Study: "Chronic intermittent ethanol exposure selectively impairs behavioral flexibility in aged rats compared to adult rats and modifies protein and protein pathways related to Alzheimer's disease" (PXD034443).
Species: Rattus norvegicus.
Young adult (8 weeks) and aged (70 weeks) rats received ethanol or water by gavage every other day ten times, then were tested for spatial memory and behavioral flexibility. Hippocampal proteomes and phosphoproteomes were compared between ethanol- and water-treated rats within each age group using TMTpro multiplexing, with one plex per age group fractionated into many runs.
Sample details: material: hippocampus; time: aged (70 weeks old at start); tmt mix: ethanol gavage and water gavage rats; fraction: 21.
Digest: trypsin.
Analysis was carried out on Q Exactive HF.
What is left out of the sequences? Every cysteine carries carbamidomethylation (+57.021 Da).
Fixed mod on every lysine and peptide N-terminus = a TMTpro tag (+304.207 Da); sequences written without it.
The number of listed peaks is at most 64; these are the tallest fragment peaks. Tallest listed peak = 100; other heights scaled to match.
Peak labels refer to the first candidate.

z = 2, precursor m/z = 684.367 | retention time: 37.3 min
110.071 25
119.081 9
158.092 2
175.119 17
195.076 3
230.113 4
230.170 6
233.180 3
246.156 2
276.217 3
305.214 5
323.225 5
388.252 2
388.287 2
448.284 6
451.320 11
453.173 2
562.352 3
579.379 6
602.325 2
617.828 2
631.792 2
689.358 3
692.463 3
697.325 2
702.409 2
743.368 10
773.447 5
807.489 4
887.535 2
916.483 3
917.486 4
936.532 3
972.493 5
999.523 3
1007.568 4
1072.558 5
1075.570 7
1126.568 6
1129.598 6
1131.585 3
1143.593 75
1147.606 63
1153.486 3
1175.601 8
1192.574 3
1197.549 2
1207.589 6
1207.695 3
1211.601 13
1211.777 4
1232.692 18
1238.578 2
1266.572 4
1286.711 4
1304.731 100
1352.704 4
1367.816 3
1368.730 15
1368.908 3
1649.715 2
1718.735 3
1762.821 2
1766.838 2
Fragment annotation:
175.119	y1
1175.601	b8-H2O
773.447	b5-CH4SO
305.214	intact tag
689.358	y6
916.483	y8
702.409	b4-CH4SO
602.325	y5
158.092	y1-NH3
Rank 1: M(ox)NLSAIQDR
Assignment confidence: 90%
Monoisotopic mass: 1366.7199 Da | Matched intensity: 8% | Cleavages seen: 4 of 8 | Stretches of unproven order: N2-L3, A5-D8